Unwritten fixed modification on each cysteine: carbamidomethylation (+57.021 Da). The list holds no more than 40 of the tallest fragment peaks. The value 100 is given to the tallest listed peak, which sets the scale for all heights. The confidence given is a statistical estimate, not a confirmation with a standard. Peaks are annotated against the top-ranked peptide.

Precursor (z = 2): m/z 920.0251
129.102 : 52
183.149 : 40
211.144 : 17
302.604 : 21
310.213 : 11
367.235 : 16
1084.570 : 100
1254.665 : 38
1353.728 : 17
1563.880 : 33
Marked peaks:
1084.57: y10
129.10: y1-H2O
183.15: internal PI-CO
1254.67: y12
1563.88: y15
1353.73: y13
211.14: internal PI
367.24: internal PIVG
310.21: internal PIV
Best match: FKPIVGLPLATYFSGTK (0.90)
PTMs: none | Chemical formula: C90H139N19O22 | Calculated mass: 1838.0342 Da | Backbone bonds with an ion: 4 of 16 | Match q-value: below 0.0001 | Source protein: Glycerol kinase (glpK, A0AAD4A061) | Position in protein: 123-139 | Residues the ladder does not order: F1-K2, P3-I4, G6-L7, P8-K17

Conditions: Sample: Microbacterium sp. For digestion, trypsin was used. Instrument for these spectra: Q Exactive HF.